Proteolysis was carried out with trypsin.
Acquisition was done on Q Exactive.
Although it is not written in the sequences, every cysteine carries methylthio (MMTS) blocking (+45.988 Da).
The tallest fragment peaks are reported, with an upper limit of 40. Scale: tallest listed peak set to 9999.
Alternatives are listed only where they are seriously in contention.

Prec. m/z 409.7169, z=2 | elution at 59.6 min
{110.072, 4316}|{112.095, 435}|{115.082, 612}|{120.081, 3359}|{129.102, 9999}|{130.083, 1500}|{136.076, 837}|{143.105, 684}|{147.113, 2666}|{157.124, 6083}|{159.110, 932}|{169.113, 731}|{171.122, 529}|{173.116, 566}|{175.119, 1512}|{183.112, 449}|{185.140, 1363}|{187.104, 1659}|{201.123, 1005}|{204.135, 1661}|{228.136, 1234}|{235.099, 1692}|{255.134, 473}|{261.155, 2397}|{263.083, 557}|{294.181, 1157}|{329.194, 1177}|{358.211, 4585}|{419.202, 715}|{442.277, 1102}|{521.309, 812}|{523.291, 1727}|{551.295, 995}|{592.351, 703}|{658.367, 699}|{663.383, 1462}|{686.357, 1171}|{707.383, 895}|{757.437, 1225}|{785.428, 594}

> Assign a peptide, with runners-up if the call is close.
LCVVPGGK
Estimated probability: 0.99

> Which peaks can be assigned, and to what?
129.102 y1-H2O, 147.113 y1, 187.104 y2-NH3, 204.135 y2, 261.155 y3, 263.083 b2, 358.211 y4

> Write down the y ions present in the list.
y1, y2, y3 and y4.

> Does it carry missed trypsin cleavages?
No missed sites.